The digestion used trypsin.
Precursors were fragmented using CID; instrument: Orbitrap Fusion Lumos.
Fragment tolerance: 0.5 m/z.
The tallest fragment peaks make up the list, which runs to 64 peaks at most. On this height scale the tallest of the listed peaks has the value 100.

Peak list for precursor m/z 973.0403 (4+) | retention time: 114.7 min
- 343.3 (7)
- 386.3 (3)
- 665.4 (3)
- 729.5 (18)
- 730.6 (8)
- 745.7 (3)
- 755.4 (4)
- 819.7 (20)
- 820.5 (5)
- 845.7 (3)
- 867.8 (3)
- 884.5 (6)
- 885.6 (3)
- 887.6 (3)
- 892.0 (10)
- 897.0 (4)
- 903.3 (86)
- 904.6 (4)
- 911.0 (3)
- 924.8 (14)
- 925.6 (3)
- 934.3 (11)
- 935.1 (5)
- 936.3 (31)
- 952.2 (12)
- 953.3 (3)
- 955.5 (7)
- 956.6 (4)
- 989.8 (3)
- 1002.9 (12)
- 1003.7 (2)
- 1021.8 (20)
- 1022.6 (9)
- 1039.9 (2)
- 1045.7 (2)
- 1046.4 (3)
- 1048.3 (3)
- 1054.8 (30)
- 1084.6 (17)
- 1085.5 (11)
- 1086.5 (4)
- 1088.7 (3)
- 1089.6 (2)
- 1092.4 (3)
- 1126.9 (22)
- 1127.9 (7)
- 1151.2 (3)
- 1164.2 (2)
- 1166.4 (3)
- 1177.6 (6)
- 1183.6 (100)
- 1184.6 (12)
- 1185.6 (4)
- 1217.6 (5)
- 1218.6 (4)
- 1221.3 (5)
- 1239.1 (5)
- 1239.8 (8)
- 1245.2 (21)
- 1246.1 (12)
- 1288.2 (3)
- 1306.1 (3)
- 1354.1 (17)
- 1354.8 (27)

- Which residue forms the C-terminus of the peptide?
  The residue is arginine (R).

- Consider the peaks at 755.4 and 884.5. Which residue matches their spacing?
  The spacing comes out at 129.1. That corresponds to glutamate (E), residue mass 129.0.

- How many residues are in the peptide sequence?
  29 residues in total.

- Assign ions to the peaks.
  {"y(6)": 729.5, "y(10)": 1217.6, "y(18)^2": 1126.9, "y(20)^2": 1354.1, "y(20)^3": 903.3, "y(21)^3": 936.3, "y(23)^3": 1002.9, "b(1)": 343.3, "b(5)": 755.4, "b(6)": 884.5, "b(8)": 1084.6, "b(9)": 1183.6, "b(11)^2": 819.7, "y(14)^2 or b(13)^2": 924.8, "b(15)^2 or y(16)^2": 1021.8, "y(6)+i": 730.6, "b(6)+i": 885.6, "b(8)+i": 1085.5, "b(9)+i": 1184.6, "y(10)+i": 1218.6}

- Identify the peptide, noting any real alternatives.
  (tmt)-LPSVEEAEVPK(tmt)PLPPASK(tmt)DEDEDIQSILR, probability 0.99

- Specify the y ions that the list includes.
  y6, y10, y18, y20, y21 and y23.

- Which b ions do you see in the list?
  b1, b5, b6, b8, b9 and b11.